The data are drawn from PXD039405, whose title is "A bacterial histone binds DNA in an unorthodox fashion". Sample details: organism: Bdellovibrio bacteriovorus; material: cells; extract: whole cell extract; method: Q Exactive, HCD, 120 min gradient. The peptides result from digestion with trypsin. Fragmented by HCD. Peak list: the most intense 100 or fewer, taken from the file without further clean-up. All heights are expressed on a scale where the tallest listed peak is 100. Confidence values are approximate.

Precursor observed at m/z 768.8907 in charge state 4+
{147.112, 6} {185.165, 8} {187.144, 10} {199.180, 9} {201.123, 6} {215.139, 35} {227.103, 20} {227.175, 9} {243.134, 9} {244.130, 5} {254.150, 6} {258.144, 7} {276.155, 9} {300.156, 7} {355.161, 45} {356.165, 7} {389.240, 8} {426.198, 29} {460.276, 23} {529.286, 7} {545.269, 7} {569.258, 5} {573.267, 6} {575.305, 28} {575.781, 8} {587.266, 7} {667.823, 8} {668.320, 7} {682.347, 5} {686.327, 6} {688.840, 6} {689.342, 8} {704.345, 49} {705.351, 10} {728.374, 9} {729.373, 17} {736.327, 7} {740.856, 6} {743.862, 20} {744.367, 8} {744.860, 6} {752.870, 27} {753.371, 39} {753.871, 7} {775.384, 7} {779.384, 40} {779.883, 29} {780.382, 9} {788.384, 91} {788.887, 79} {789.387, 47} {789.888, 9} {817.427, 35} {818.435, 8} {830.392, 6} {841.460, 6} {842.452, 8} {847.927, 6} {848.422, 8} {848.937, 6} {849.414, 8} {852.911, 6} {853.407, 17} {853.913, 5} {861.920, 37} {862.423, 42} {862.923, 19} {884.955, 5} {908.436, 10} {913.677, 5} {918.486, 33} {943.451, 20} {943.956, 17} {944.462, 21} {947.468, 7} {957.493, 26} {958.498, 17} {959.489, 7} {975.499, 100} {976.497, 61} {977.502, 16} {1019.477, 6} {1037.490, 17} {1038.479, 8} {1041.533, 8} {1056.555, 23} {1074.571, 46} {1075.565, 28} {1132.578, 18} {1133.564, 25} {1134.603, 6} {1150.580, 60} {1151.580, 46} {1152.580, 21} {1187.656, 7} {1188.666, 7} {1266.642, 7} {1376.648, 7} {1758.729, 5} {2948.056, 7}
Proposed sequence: EILDGK(+58.01)HDALPEQAFYLVGTIEDAIEK
ID confidence: favoured
Neutral mass: 3071.534 Da
Assignments:
y1: 147.112
internal IL-CO: 199.180
a2: 215.139
internal PE: 227.103
internal IL: 227.175
b2: 243.134
internal GK(+58.01): 244.130
y2-H2O: 258.144
y2: 276.155
internal DAL: 300.156
internal PEQ: 355.161
internal PEQ iso1: 356.165
y3: 389.240
internal PEQA: 426.198
y4: 460.276
internal PEQAF: 573.267
y5: 575.305
b10++: 575.781
y6-H2O: 686.327
b12++: 688.840
b12++ iso1: 689.342
y6: 704.345
y6 iso1: 705.351
internal PEQAFY: 736.327
b13-H2O++: 743.862
b13-H2O++ iso1: 744.367
b13++: 752.870
b13++ iso1: 753.371
b13++ iso2: 753.871
b14-H2O++: 779.384
b14-H2O++ iso1: 779.883
b14-H2O++ iso2: 780.382
b14++: 788.384
b14++ iso1: 788.887
b14++ iso2: 789.387
b14++ iso3: 789.888
y7: 817.427
y7 iso1: 818.435
b15-H2O++: 852.911
b15-NH3++: 853.407
b15-NH3++ iso1: 853.913
b15++: 861.920
b15++ iso1: 862.423
b15++ iso2: 862.923
y8: 918.486
b16++: 943.451
b16++ iso1: 943.956
b16++ iso2: 944.462
y9-H2O: 957.493
y9-H2O iso1: 958.498
y9: 975.499
y9 iso1: 976.497
y9 iso2: 977.502
b9-H2O: 1019.477
b9: 1037.490
y10-H2O: 1056.555
y10: 1074.571
y10 iso1: 1075.565
b10-H2O: 1132.578
b10-NH3: 1133.564
b10: 1150.580
b10 iso1: 1151.580
b10 iso2: 1152.580
y11: 1187.656
y11 iso1: 1188.666
b12: 1376.648